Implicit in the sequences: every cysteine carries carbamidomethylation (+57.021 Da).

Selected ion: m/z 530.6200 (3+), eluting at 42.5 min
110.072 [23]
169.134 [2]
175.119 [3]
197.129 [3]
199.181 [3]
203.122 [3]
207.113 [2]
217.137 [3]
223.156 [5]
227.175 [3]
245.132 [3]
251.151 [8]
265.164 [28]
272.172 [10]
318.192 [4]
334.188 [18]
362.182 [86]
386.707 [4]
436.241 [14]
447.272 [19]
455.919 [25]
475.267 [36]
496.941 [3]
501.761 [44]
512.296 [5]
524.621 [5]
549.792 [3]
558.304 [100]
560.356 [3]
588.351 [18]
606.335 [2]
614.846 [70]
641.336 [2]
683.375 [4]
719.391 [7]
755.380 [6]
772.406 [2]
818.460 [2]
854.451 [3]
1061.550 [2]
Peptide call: [Gln->pyro-Glu]-QLHLLMVNETRPR
Confidence in the match: 0.90
Could also be: none in contention
Elemental formula: C69H116N22O19S; Precursor mass error: -7.9 ppm; Source protein: Diphthine methyltransferase (DPH7, Q9BTV6); Species: Homo sapiens; Precursor neutral mass: 1588.838 Da
Labelled peaks: 558.304 is y9++ | 362.182 is b3 | 614.846 is y10++ | 501.761 is y8++ | 475.267 is b4 | 265.164 is y4++ | 455.919 is y11+++ | 110.072 is imm H | 447.272 is a4 | 334.188 is a3 | 588.351 is b5 | 436.241 is y7++ | 272.172 is y2 | 251.151 is int(LH) | 719.391 is b6 | 755.380 is y6-NH3 | 223.156 is int(LH-CO) | 512.296 is y4-NH3 | 524.621 is precursor-H2O+++ | 386.707 is y6++ | 683.375 is y11++ | 175.119 is y1 | 217.137 is int(LM-CO) | 560.356 is a5 | 854.451 is y7-NH3 | 245.132 is int(LM) | 549.792 is y9-NH3++ | 197.129 is a2 | 227.175 is int(LL) | 199.181 is int(LL-CO) | 772.406 is y6 | 641.336 is y5-NH3 | 1061.550 is b9 | 818.460 is b7 | 207.113 is b2-H2O | 606.335 is y10-NH3++

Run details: Origin (species): Homo sapiens. The fragments were produced by HCD.